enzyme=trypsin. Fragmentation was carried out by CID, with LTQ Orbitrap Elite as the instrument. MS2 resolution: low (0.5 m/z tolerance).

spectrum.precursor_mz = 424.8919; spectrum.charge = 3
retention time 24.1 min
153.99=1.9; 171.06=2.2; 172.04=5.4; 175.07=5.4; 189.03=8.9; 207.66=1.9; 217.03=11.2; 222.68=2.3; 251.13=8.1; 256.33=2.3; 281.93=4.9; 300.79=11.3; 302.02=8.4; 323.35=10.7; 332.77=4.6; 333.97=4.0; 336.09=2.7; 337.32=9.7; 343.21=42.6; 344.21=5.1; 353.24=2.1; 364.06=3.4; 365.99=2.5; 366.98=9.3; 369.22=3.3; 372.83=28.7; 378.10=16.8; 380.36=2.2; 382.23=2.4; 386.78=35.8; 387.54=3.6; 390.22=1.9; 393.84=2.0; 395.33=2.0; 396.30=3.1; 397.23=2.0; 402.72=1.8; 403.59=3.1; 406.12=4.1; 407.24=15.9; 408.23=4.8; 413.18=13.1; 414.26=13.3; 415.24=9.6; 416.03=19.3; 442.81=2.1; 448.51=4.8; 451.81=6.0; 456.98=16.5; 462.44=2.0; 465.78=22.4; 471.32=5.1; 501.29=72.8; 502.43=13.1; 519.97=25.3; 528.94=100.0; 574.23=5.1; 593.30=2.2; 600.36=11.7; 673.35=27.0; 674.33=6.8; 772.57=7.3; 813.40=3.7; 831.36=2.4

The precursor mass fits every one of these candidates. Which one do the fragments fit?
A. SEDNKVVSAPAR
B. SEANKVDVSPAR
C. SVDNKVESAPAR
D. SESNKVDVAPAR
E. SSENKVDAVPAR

The peptide is SEDNKVVSAPAR (A).

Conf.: almost certain
Matched peaks: 175.07 = y1 | 343.21 = y3 | 414.26 = y4 | 501.29 = y5 | 251.13 = y5++ | 600.36 = y6 | 300.79 = y6++ | 471.32 = y9++ | 528.94 = y10++ | 593.30 = y11++ | 217.03 = b2 | 574.23 = b5 | 673.35 = b6 | 337.32 = b6++ | 386.78 = b7++ | 465.78 = b9++ | 519.97 = y10-H2O++ | 456.98 = b9-H2O++ | 189.03 = a2 | 502.43 = y5 13C | 674.33 = b6 13C